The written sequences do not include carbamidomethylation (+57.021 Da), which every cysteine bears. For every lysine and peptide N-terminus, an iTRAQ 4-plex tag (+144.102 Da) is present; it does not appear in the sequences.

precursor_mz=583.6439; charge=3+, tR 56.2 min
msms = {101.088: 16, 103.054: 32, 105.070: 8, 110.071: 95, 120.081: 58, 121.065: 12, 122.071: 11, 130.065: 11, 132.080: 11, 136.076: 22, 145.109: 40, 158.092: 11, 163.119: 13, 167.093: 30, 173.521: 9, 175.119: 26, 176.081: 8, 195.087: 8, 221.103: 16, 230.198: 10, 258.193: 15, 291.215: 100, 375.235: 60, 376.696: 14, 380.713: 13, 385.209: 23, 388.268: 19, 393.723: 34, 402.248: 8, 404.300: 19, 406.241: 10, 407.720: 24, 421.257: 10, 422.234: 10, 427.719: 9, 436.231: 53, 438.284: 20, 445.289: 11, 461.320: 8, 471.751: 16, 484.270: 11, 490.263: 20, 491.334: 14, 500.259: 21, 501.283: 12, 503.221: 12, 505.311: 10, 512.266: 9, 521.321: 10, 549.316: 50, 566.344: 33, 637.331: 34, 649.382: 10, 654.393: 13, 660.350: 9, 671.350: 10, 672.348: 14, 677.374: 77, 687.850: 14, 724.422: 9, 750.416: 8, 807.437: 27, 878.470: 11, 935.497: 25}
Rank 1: LYQQHGAGLFDVTR
Confidence: 0.99
Modifications: only the fixed ones
Chemical formula: C76[13C]3H121N22[15N]O22
Calculated monoisotopic mass: 1747.9128 Da
Mass error: -1.6 ppm
Bond coverage: 12 of 13
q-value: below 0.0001
Protein match: Tripeptidyl-peptidase 1 (TPP1, O14773)
Residues whose order the peaks leave open: V12-T13
Fragment assignments:
  110.07 imm(H)
  120.08 imm(F)
  136.08 imm(Y)
  145.11 whole tag
  158.09 y1-NH3+
  167.09 int. HG-CO
  175.12 y1+
  195.09 int. HG
  230.20 a1+
  258.19 b1+
  375.24 y3+
  407.72 b5++
  421.26 b2+
  427.72 b6-NH3++
  436.23 b6++
  471.75 b7++
  490.26 y4+
  500.26 b8++
  521.32 a3+
  549.32 b3+
  637.33 y5+
  649.38 a4+
  660.35 b4-NH3+
  677.37 b4+
  687.85 b11++
  750.42 y6+
  807.44 y7+
  878.47 y8+
  935.50 y9+

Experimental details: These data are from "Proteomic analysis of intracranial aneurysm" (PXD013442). Sample from Homo sapiens. Conditions of this sample: material: brain vessel tissue; groups in itraq mix: control and three intracranial aneurysm subgroups (pooled). Digest: trypsin. Acquired on LTQ Orbitrap with HCD.